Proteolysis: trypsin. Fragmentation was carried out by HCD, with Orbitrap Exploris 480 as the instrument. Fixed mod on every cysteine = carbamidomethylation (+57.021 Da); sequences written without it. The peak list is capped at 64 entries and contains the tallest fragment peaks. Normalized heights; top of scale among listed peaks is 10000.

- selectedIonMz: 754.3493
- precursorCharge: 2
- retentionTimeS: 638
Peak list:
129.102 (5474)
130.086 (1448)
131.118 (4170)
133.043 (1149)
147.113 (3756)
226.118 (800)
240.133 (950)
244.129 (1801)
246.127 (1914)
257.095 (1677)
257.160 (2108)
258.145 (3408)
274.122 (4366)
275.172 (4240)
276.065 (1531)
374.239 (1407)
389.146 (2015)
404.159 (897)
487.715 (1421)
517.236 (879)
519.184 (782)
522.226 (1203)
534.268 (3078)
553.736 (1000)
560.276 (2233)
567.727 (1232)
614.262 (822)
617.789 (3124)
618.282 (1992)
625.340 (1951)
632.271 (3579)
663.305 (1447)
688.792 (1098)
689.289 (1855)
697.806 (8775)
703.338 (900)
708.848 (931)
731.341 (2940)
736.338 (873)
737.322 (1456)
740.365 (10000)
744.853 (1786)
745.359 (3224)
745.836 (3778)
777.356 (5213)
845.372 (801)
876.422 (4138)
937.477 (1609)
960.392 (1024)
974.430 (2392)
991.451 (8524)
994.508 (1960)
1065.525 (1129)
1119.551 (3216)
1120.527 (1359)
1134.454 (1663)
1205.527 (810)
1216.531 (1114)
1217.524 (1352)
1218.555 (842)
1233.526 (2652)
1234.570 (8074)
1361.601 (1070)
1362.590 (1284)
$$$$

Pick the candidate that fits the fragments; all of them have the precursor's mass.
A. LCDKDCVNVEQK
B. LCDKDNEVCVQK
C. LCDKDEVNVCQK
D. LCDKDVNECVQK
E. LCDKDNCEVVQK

D
The counts of b and y ions that match are 15 for A, 21 for B, 18 for C, 25 for D and 18 for E.

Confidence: 99%
Marked peaks:
129.102 → y1-H2O
130.086 → y1-NH3
133.043 → Imm-C(cam)
147.113 → y1
244.129 → internal-DK
246.127 → a2
257.160 → y2-H2O
258.145 → y2-NH3
274.122 → b2
275.172 → y2
276.065 → internal-CD
374.239 → y3
389.146 → b3
404.159 → internal-CDK
487.715 → b8++
517.236 → b4
519.184 → internal-CDKD
534.268 → y4
560.276 → y9++
567.727 → b9++
614.262 → b5-H2O
617.789 → y10++
632.271 → b5
663.305 → y5
688.792 → y11-H2O++
689.289 → y11-NH3++
697.806 → y11++
731.341 → b6
745.836 → prec-NH3++
777.356 → y6
845.372 → b7
876.422 → y7
974.430 → b8
991.451 → y8
1119.551 → y9
1134.454 → b9
1205.527 → a10
1233.526 → b10
1234.570 → y10
1361.601 → b11